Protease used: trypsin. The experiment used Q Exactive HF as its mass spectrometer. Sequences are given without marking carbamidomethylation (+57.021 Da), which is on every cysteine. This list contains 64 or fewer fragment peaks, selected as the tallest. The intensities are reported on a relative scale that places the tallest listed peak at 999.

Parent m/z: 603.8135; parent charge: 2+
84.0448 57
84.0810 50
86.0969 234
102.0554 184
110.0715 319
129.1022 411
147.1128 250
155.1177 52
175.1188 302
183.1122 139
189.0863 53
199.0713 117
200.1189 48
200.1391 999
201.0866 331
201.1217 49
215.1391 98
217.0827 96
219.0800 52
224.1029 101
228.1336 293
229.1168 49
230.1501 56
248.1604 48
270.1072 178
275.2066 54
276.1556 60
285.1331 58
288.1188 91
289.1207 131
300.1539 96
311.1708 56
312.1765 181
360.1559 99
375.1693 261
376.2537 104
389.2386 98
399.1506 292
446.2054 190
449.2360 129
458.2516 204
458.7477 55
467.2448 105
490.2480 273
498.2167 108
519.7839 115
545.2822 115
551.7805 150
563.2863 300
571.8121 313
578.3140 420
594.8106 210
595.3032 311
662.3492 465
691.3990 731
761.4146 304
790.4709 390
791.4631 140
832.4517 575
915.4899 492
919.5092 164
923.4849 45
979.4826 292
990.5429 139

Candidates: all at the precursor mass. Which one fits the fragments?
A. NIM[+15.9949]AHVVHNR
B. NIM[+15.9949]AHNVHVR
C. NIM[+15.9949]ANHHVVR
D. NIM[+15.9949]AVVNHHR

Candidate D.

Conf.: secure
Annotated peaks: 175.1188 y1; 312.1765 y2; 449.2360 y3; 662.3492 y5; 761.4146 y6; 832.4517 y7; 979.4826 y8; 490.2480 y8++; 228.1336 b2; 375.1693 b3; 446.2054 b4; 915.4899 y8-CH4SO; 458.2516 y8-CH4SO++; 311.1708 b3-CH4SO; 200.1391 a2; 571.8121 prec-CH4SO++; 594.8106 prec-H2O++; 595.3032 prec-NH3++; 219.0800 int. M[+15.9949]A; 86.0969 Imm-L/I; 110.0715 Imm-H
Likely interfering peptide: ESAEVISDTKK [z=2] - 147.1128 y1; 217.0827 b2; 275.2066 y2; 288.1188 b3; 376.2537 y3; 578.3140 y5; 691.3990 y6; 790.4709 y7; 919.5092 y8; 990.5429 y9